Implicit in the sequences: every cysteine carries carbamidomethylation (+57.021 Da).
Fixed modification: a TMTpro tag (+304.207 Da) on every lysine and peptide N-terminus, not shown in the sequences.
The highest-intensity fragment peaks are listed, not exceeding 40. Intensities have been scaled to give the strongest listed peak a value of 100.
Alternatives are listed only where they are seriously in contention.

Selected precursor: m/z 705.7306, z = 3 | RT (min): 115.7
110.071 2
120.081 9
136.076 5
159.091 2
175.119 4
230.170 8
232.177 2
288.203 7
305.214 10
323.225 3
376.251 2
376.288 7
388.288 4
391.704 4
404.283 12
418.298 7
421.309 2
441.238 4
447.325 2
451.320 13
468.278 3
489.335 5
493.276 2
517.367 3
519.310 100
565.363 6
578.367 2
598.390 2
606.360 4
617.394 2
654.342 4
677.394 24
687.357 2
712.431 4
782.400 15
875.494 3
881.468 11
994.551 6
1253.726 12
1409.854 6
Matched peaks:
| m/z | ion |
|---|---|
| 451.320 | y1 +K |
| 565.363 | y2 +N |
| 712.431 | y3 +F |
| 875.494 | y4 +Y |
| 468.278 | b1 +Y |
| 654.342 | b3 +GE |
| 782.400 | b4 +Q |
| 881.468 | b5 +V |
| 994.551 | b6 +L |
| 120.081 | imm. F |
| 136.076 | imm. Y |
| 305.214 | cleaved tag |
Putative peptide: YGEQVLFVYFNK
Chance of being right: 0.99
Other possibilities: none close
Theoretical neutral mass: 2114.1698 Da
Precursor mass error: +0.1 ppm
Share of listed intensity explained: 27%
Backbone bonds with an ion: 9 of 11
Order taken from the database: G2-E3, F7-V8

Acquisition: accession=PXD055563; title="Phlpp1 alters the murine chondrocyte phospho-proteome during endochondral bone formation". Source species: Mus musculus. Sample conditions: material: chondrocytes; extract: total protein (unenriched); fraction: 06. Enzyme: trypsin. Instrument | Orbitrap Fusion Lumos.